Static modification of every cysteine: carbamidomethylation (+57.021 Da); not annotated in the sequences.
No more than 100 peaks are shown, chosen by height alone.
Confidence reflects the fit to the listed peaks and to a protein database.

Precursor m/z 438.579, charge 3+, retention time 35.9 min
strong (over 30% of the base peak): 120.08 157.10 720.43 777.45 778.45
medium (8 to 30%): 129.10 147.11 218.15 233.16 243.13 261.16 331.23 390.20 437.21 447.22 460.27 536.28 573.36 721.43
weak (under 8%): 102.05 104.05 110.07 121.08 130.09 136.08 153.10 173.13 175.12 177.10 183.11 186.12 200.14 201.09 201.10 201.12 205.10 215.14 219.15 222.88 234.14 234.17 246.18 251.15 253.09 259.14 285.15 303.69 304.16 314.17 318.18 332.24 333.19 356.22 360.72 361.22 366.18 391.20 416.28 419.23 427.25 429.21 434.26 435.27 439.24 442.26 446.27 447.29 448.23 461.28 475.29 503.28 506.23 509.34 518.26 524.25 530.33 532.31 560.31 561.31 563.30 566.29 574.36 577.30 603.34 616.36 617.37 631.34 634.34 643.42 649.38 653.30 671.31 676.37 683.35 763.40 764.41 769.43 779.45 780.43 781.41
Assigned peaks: 110.07 is immonium H; 120.08 is immonium F; 121.08 is immonium F isotope; 129.10 is y1-H2O; 130.09 is y1-NH3; 147.11 is y1; 173.13 is y3^2+; 246.18 is y2; 251.15 is b2; 285.15 is internal-NAV; 366.18 is b3; 416.28 is y4; 419.23 is internal-ASFL; 506.23 is b5-H2O; 524.25 is b5; 530.33 is y5; 643.42 is y6; 653.30 is b6-H2O; 671.31 is b6
Rank 1: IHDASFLNAVVK
Posterior probability: 0.99
Alternatives: -
Mods: none
Elemental formula: C60H96N16O17
Calculated monoisotopic mass: 1312.7139 Da
Bond coverage: 9 of 11
Probably co-isolated: DHLAVFAESLSK, charge 3, m/z 439.57; its peaks: 234.14 is y2; 253.09 is b2; 434.26 is y4; 437.21 is b4; 536.28 is b5; 563.30 is y5; 634.34 is y6; 683.35 is b6

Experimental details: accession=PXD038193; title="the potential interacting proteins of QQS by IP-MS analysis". The origin of the sample is Arabidopsis thaliana. Sample details: material: anthers; time: flower stage 12-15; genotype: QQS overexpression (35S:QQS-Flag); extract: anti-FLAG immunoprecipitation. The enzyme used for digestion was trypsin. Run on LTQ, fragmented with HCD.